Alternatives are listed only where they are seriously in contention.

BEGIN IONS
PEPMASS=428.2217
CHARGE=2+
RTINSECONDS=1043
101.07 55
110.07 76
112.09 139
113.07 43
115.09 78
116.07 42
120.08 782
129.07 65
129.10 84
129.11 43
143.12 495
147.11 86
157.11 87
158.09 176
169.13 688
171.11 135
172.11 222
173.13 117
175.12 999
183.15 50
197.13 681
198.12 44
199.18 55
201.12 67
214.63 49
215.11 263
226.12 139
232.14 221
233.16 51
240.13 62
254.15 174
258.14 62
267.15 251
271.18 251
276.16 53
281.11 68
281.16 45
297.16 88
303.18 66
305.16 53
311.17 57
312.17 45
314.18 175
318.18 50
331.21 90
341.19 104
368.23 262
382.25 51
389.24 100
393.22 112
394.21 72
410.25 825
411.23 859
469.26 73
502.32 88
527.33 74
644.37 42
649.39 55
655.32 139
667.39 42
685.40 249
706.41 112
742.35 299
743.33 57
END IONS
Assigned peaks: y1 at 175.12, y3 at 469.26, y5 at 655.32, y6 at 742.35, b2 at 201.12, b3 at 258.14, y1-H2O at 157.11, y1-NH3 at 158.09, y2-NH3 at 305.16, b3-H2O at 240.13, a2 at 173.13, immonium R-NH3 at 112.09, immonium F at 120.08, immonium R at 129.11
Ranking:
- ISGEFFR: 0.95
Mods: none; Chemical formula: C40H58N10O11; Theoretical neutral mass: 854.4287 Da; Precursor error: +0.2 ppm; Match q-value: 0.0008; Observed mass: 854.429 Da; Residues the ladder does not order: none

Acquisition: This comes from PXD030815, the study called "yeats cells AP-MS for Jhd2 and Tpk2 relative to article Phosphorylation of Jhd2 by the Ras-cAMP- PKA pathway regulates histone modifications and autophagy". Sample from Saccharomyces cerevisiae. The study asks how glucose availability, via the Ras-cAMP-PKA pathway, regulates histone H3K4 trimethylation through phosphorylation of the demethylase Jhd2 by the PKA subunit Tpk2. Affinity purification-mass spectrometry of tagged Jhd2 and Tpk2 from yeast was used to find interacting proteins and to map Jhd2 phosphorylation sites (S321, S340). Sample conditions: material: affinity-purified protein complexes from cell lysate; medium: YPD rich medium; time: grown to OD600 1.0; extract: anti-FLAG or IgG bead affinity purification, on-bead trypsin digest. The proteins had been digested by trypsin. The peptide ions were fragmented by HCD; the mass spectrometer was Q Exactive HF.